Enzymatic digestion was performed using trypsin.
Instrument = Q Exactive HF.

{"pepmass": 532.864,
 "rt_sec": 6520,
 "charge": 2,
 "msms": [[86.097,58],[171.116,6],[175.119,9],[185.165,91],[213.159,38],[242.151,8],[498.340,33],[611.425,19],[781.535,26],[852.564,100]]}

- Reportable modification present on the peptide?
  No, there is none to report.

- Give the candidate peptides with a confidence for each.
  {"LVAGLLPLLR": "99%"}

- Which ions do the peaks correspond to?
  imm. L/I = 86.097, y1 = 175.119, a2 = 185.165, b2 = 213.159, AGL internal = 242.151, y4 = 498.340, y5 = 611.425, y7 = 781.535, y8 = 852.564

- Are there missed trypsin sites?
  The peptide contains none.

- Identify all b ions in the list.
  b2.

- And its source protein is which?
  SDR family oxidoreductase (NMQ05_11115, A0ACD4B2B6, Microbacterium maritypicum), residues 113 to 122 (not unique: other genes encoding it, 2).